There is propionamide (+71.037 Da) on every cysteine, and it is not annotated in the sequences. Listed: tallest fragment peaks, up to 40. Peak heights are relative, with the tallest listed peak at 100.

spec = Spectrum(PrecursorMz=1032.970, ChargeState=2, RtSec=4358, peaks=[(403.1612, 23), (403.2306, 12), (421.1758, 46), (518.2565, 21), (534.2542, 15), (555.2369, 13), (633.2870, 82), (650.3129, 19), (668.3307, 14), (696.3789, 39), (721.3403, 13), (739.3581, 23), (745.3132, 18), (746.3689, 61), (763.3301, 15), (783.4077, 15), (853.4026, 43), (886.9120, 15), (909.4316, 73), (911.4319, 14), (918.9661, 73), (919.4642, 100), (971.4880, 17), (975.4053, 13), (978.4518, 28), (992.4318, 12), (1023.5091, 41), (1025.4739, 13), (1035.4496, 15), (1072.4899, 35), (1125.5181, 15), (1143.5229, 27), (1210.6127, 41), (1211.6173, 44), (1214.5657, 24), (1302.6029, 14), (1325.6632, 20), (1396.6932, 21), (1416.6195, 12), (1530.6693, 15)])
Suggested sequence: VADTFQDYFGECSEAAIK
P(correct): 60%
Neutral mass: 2063.925 Da
Marked peaks: 534.2542: b_5, 978.4518: y_9, 1125.5181: y_10

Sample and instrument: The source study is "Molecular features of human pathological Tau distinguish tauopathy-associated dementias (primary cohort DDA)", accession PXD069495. organism=Homo sapiens. Sample conditions: material: cerebral cortex; clinical group: Alzheimer disease; extract: sarkosyl-insoluble fraction. The digestion used trypsin. The peptides were measured on timsTOF Pro.